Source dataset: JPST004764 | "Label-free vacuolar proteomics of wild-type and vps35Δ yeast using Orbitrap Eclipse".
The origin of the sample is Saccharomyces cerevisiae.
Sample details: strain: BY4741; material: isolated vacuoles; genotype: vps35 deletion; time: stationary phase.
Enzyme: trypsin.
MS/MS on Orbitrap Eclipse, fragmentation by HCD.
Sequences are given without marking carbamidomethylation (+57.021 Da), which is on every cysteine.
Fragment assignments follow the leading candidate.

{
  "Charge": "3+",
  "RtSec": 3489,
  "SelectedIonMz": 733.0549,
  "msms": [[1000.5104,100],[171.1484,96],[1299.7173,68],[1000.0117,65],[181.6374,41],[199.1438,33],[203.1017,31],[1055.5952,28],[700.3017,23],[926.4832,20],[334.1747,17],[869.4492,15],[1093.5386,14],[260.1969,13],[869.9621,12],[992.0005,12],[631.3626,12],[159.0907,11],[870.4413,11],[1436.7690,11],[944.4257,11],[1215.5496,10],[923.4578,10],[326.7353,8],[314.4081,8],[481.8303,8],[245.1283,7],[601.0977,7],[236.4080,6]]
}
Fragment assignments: y(2) +LK 260.1969 | y(5) +EEI 631.3626 | y(9) 1055.5952 | y(11) +PF 1299.7173 | y(12) +H 1436.7690 | y(15)++ +TEA 869.4492 | y(16)++ +N 926.4832 | y(17)++ +F 1000.0117 | b(2) +VV 199.1438 | a(2) 171.1484 | int. PF 245.1283 | y(17)++ M+1 1000.5104
Possible sequences:
- VVFNTEAHPFPVLDEEILK	very likely
Molecular formula: C103H157N23O30; Calculated monoisotopic mass: 2196.1467 Da; Precursor mass error: -1.7 ppm; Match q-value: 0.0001; From protein: Endoplasmic reticulum mannosyl-oligosaccharide 1,2-alpha-mannosidase (MNS1, P32906); Residues: 521-539; Organism: Saccharomyces cerevisiae; Precursor neutral mass: 2196.143 Da